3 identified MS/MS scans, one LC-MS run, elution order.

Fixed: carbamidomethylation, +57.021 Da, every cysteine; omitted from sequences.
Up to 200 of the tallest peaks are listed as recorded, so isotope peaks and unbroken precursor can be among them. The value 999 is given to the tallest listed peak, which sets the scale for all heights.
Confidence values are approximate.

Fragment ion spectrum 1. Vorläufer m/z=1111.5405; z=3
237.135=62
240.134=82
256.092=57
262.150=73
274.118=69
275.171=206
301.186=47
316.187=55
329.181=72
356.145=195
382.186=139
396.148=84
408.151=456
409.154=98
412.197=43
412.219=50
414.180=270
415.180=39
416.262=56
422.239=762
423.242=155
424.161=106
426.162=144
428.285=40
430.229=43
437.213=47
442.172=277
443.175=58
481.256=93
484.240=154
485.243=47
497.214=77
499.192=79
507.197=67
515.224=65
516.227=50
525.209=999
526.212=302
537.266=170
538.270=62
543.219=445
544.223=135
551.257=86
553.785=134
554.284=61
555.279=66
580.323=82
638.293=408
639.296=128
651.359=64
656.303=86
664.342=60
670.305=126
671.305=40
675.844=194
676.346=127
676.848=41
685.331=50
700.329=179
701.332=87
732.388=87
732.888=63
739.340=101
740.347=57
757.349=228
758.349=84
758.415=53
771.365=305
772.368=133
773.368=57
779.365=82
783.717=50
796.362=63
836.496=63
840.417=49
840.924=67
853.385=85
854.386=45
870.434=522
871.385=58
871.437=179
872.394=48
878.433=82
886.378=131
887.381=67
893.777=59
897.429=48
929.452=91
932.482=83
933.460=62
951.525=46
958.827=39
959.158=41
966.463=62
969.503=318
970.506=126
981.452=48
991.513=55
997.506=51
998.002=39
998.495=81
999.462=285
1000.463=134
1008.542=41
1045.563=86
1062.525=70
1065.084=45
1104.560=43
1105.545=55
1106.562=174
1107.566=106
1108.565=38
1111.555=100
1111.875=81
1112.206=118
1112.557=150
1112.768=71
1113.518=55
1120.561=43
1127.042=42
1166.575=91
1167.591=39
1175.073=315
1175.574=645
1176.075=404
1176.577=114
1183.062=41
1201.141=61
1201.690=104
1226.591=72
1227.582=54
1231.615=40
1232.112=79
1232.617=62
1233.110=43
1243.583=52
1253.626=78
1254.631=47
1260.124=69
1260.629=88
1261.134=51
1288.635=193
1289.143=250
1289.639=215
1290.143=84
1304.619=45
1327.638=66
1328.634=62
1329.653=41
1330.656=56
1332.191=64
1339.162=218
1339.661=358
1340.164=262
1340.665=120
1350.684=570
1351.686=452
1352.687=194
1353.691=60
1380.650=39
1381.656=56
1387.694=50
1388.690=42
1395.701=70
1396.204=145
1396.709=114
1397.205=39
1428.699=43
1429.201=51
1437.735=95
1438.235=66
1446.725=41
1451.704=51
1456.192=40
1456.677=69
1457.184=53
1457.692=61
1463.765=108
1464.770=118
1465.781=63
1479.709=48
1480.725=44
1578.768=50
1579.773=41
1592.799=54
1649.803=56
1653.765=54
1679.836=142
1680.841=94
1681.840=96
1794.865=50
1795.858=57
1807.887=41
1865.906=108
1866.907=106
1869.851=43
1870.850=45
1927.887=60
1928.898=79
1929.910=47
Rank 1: [Gln->pyro-Glu]-QGSWTLTGGLPEEKADSELPFHVVAYDFGAK
Chance of being right: 99%
Not ruled out: -
Precursor error: -1.2 ppm
Ion assignments:
int HV 237.135
b3 256.092
int SW 274.118
y3 275.171
int TLT 316.187
int EKA 329.181
int PEE 356.145
int PFH 382.186
a4 414.180
a4 isotope 415.180
y4 422.239
y4 isotope 423.242
b4-H2O 424.161
b4 442.172
b4 isotope 443.175
int PFHV 481.256
int PEEK 484.240
int PEEK isotope 485.243
a5 515.224
b5-H2O 525.209
b5-H2O isotope 526.212
y5 537.266
y5 isotope 538.270
b5 543.219
b5 isotope 544.223
y10++ 553.785
y10++ isotope 554.284
int PEEKA 555.279
int PFHVV 580.323
b6-H2O 638.293
b6-H2O isotope 639.296
int PFHVVA 651.359
b6 656.303
int PEEKAD 670.305
int PEEKAD isotope 671.305
y12++ 675.844
y12++ isotope 676.346
y12++ 2nd isotope 676.848
y6 700.329
y6 isotope 701.332
y13++ 732.388
y13++ isotope 732.888
b7-H2O 739.340
b7-H2O isotope 740.347
b7 757.349
b7 isotope 758.349
y7 771.365
y7 isotope 772.368
y7 2nd isotope 773.368
b8-H2O 796.362
y15++ 840.417
y15++ isotope 840.924
b9-H2O 853.385
b9-H2O isotope 854.386
y8 870.434
b9 871.385
y8 isotope 871.437
b9 isotope 872.394
y17++ 933.460
b10-H2O 966.463
y9 969.503
y9 isotope 970.506
y18++ 997.506
y18++ isotope 998.002
y18++ 2nd isotope 998.495
precursor-H2O+++ 1105.545
y10 1106.562
y10 isotope 1107.566
y10 2nd isotope 1108.565
y21++ 1175.073
y21++ isotope 1175.574
y21++ 2nd isotope 1176.075
y21++ 3rd isotope 1176.577
y22++ 1231.615
y22++ isotope 1232.112
y22++ 2nd isotope 1232.617
y22++ 3rd isotope 1233.110
y11 1253.626
y11 isotope 1254.631
y23++ 1260.124
y23++ isotope 1260.629
y23++ 2nd isotope 1261.134
y24++ 1288.635
y24++ isotope 1289.143
y24++ 2nd isotope 1289.639
y24++ 3rd isotope 1290.143
y25-NH3++ 1330.656
y25++ 1339.162
y25++ isotope 1339.661
y25++ 2nd isotope 1340.164
y25++ 3rd isotope 1340.665
y12 1350.684
y12 isotope 1351.686
y12 2nd isotope 1352.687
y12 3rd isotope 1353.691
y26++ 1395.701
y26++ isotope 1396.204
y26++ 2nd isotope 1396.709
y26++ 3rd isotope 1397.205
b27++ 1456.192
y13 1463.765
y13 isotope 1464.770
y13 2nd isotope 1465.781
y14 1592.799
b16 1653.765
y15 1679.836
y15 isotope 1680.841
y15 2nd isotope 1681.840
y16 1794.865
y16 isotope 1795.858
y17 1865.906
y17 isotope 1866.907
b18 1869.851
b18 isotope 1870.850

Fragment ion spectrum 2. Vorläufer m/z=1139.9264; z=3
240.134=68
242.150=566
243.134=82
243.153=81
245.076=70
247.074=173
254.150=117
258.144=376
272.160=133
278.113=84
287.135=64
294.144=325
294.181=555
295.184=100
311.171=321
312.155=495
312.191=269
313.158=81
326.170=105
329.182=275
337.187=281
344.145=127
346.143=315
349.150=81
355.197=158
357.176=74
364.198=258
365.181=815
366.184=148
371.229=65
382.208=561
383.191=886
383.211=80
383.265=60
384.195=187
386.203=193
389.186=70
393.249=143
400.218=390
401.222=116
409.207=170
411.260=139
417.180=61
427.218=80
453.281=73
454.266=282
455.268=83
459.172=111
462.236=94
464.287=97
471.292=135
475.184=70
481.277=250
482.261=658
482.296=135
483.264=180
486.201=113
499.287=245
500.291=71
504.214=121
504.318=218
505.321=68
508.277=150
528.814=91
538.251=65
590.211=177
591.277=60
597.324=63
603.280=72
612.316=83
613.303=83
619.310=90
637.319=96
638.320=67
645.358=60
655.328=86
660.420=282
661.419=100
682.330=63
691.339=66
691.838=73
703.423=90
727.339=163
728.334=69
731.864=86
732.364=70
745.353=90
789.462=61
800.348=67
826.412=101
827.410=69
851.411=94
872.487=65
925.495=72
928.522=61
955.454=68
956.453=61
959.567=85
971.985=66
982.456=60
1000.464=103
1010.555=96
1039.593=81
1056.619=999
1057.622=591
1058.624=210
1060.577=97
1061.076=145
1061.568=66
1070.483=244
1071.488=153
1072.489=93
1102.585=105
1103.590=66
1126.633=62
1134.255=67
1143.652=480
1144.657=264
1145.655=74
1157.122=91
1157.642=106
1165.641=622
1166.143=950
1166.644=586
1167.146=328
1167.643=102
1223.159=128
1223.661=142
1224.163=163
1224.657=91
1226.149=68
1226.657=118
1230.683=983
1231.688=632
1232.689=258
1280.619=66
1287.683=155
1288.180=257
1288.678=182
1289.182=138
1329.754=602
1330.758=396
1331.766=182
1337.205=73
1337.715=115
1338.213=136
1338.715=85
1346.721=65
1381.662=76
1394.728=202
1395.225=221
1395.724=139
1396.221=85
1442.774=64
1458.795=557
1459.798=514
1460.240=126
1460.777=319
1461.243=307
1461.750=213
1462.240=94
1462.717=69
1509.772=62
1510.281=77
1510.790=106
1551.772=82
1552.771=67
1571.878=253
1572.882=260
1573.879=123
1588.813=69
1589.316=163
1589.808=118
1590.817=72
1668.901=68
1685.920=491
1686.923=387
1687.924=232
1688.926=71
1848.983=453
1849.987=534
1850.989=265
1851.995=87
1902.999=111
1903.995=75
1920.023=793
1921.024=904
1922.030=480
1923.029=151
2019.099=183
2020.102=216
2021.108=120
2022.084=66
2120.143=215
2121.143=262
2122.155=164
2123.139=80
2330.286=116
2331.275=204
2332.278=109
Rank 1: QISAVMDVEDPITVAYNLEVSSPGLERPLFK
Chance of being right: 99%
Not ruled out: -
Precursor error: +1.1 ppm
Ion assignments:
int SAV-H2O 240.134
b2 242.150
int LE 243.134
b2 isotope 243.153
int ED 245.076
int MD 247.074
int ISA-H2O 254.150
int SAV 258.144
int ISA 272.160
int YN 278.113
y2 294.181
y2 isotope 295.184
b3-H2O 311.171
b3-NH3 312.155
int PIT 312.191
b3-NH3 isotope 313.158
int DPI 326.170
b3 329.182
int DVE 344.145
int VMD 346.143
int AYN 349.150
int SPGL 355.197
int NLE 357.176
int ISAV 371.229
b4-H2O 382.208
b4-NH3 383.191
b4-H2O isotope 383.211
b4-NH3 isotope 384.195
int SAVM 389.186
b4 400.218
b4 isotope 401.222
int PITV 411.260
int AVMD 417.180
int DPIT 427.218
int DVED 459.172
int AYNL 462.236
a5 471.292
int MDVE 475.184
b5-H2O 481.277
b5-NH3 482.261
int PITVA 482.296
b5-NH3 isotope 483.264
b5 499.287
b5 isotope 500.291
y4 504.318
y4 isotope 505.321
y9++ 528.814
b6-H2O 612.316
b6-NH3 613.303
int PITVAY 645.358
y5 660.420
y5 isotope 661.419
b7-H2O 727.339
b7-NH3 728.334
b7 745.353
y6 789.462
b8-H2O 826.412
b8-H2O isotope 827.410
b9-H2O 955.454
b9-H2O isotope 956.453
y8 959.567
y9-NH3 1039.593
y9 1056.619
y9 isotope 1057.622
y9 2nd isotope 1058.624
y19++ 1060.577
y19++ isotope 1061.076
b10-H2O 1070.483
b10-H2O isotope 1071.488
b10-H2O 2nd isotope 1072.489
y10-NH3 1126.633
precursor-NH3+++ 1134.255
y10 1143.652
y10 isotope 1144.657
y10 2nd isotope 1145.655
y21-NH3++ 1157.122
y21++ 1165.641
y21++ isotope 1166.143
y21++ 2nd isotope 1166.644
y21++ 3rd isotope 1167.146
y22++ 1223.159
y22++ isotope 1223.661
y22++ 2nd isotope 1224.163
y22++ 3rd isotope 1224.657
y11 1230.683
y11 isotope 1231.688
y11 2nd isotope 1232.689
b12-H2O 1280.619
y23++ 1287.683
y23++ isotope 1288.180
y23++ 2nd isotope 1288.678
y23++ 3rd isotope 1289.182
y12 1329.754
y12 isotope 1330.758
y12 2nd isotope 1331.766
y24++ 1337.205
y24++ isotope 1337.715
y24++ 2nd isotope 1338.213
y24++ 3rd isotope 1338.715
b13-H2O 1381.662
y25++ 1394.728
y25++ isotope 1395.225
y25++ 2nd isotope 1395.724
y25++ 3rd isotope 1396.221
y13 1458.795
y13 isotope 1459.798
y26++ 1460.240
y27++ 1509.772
y27++ isotope 1510.281
y27++ 2nd isotope 1510.790
b15-H2O 1551.772
b15-H2O isotope 1552.771
y14 1571.878
y14 isotope 1572.882
y14 2nd isotope 1573.879
y29++ 1588.813
y29++ isotope 1589.316
y29++ 2nd isotope 1589.808
y15-NH3 1668.901
y15 1685.920
y15 isotope 1686.923
y15 2nd isotope 1687.924
y15 3rd isotope 1688.926
y16 1848.983
y16 isotope 1849.987
y16 2nd isotope 1850.989
y16 3rd isotope 1851.995
y17-NH3 1902.999
y17-NH3 isotope 1903.995
y17 1920.023
y17 isotope 1921.024
y17 2nd isotope 1922.030
y17 3rd isotope 1923.029
y18 2019.099
y18 isotope 2020.102
y18 2nd isotope 2021.108
y19 2120.143
y19 isotope 2121.143
y19 2nd isotope 2122.155
y21 2330.286
y21 isotope 2331.275
y21 2nd isotope 2332.278

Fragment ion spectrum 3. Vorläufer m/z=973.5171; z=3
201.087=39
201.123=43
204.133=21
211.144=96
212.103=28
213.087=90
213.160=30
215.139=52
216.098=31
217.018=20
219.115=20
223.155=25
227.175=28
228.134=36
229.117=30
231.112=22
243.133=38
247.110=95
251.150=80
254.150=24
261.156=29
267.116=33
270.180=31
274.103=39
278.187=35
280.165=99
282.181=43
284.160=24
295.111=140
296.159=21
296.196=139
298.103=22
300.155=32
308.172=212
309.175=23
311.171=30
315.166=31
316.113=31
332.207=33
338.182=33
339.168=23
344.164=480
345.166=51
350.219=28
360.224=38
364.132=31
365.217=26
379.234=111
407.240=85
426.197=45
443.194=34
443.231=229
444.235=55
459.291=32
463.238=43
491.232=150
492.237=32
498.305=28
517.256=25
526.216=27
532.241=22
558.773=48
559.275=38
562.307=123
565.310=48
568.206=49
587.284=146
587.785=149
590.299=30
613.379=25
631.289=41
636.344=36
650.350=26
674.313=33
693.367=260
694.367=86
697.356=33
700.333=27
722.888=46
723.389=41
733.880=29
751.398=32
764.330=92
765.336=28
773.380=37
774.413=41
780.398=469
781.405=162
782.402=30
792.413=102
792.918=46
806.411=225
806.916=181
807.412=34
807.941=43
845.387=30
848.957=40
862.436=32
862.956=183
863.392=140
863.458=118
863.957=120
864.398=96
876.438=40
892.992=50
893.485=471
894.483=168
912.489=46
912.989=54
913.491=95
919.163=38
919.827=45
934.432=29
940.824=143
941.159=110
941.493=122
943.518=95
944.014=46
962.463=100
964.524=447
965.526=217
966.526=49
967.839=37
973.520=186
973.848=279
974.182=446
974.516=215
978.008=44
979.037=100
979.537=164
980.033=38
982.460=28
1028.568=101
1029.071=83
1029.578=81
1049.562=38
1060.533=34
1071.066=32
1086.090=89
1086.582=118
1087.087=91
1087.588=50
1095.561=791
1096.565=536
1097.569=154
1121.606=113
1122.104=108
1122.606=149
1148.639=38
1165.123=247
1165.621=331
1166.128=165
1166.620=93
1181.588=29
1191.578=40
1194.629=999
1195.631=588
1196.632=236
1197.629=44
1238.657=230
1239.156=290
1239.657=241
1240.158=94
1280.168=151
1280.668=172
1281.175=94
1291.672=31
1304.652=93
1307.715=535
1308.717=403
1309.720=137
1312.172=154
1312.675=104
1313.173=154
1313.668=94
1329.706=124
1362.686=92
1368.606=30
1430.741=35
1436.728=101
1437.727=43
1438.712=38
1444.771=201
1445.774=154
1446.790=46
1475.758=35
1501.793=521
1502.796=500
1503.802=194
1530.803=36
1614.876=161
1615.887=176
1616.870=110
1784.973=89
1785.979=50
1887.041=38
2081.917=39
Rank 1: VPVM[Oxidation]FSADVATGLIGHLVMAISGANLYR
Chance of being right: 99%
Not ruled out: -
Precursor error: +3.4 ppm
Ion assignments:
int IS 201.123
int LV 213.160
int SGA 216.098
int VM[Oxidation]-CO 219.115
int HL-CO 223.155
int LI 227.175
int NL 228.134
int VM[Oxidation] 247.110
int HL 251.150
int M[Oxidation]F-CO 267.116
int SAD 274.103
b3-H2O 278.187
int M[Oxidation]F 295.111
b3 296.196
int IGH 308.172
int IGH isotope 309.175
y2 338.182
int PVM[Oxidation] 344.164
int PVM[Oxidation] isotope 345.166
int HLV 350.219
b4-CH4SO 379.234
int GHLV 407.240
b4 443.231
b4 isotope 444.235
int PVM[Oxidation]F 491.232
int PVM[Oxidation]F isotope 492.237
a5 562.307
y4 565.310
b5 590.299
y5 636.344
y6 693.367
y6 isotope 694.367
y13++ 722.888
y13++ isotope 723.389
y14++ 751.398
y7 780.398
y7 isotope 781.405
y7 2nd isotope 782.402
b16++ 806.411
b16++ isotope 806.916
b16++ 2nd isotope 807.412
y15++ 807.941
b8-H2O 845.387
b17++ 862.956
b8 863.392
b17++ isotope 863.458
b17++ 2nd isotope 863.957
b8 isotope 864.398
y17++ 892.992
y8 893.485
y8 isotope 894.483
b18++ 912.489
b18++ isotope 912.989
b18++ 2nd isotope 913.491
y18++ 943.518
y18++ isotope 944.014
b9 962.463
y9 964.524
y9 isotope 965.526
y9 2nd isotope 966.526
precursor-NH3+++ 967.839
b19++ 978.008
y19++ 979.037
y19++ isotope 979.537
y19++ 2nd isotope 980.033
y20++ 1028.568
y20++ isotope 1029.071
y20++ 2nd isotope 1029.578
y21++ 1086.090
y21++ isotope 1086.582
y21++ 2nd isotope 1087.087
y21++ 3rd isotope 1087.588
y10 1095.561
y10 isotope 1096.565
y10 2nd isotope 1097.569
y22++ 1121.606
y22++ isotope 1122.104
y22++ 2nd isotope 1122.606
y23++ 1165.123
y23++ isotope 1165.621
y23++ 2nd isotope 1166.128
y23++ 3rd isotope 1166.620
b12 1191.578
y11 1194.629
y11 isotope 1195.631
y11 2nd isotope 1196.632
y11 3rd isotope 1197.629
y24++ 1238.657
y24++ isotope 1239.156
y24++ 2nd isotope 1239.657
y24++ 3rd isotope 1240.158
y25-CH4SO++ 1280.168
y25-CH4SO++ isotope 1280.668
y25-CH4SO++ 2nd isotope 1281.175
b13 1304.652
y12 1307.715
y12 isotope 1308.717
y12 2nd isotope 1309.720
y25++ 1312.172
y25++ isotope 1312.675
y25++ 2nd isotope 1313.173
y25++ 3rd isotope 1313.668
y13 1444.771
y13 isotope 1445.774
y13 2nd isotope 1446.790
y14 1501.793
y14 isotope 1502.796
y14 2nd isotope 1503.802
y15 1614.876
y15 isotope 1615.887
y17 1784.973
y17 isotope 1785.979

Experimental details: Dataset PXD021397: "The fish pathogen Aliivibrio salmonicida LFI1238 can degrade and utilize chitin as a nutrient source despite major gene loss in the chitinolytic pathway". The sample was sourced from Aliivibrio salmonicida LFI1238. The sample: strain: LFI1238; medium: minimal medium with 1% beta-chitin as sole carbon source; time: mid-exponential phase. The protein sample was treated with trypsin for digestion. Fragmentation by HCD; spectra measured on Q Exactive.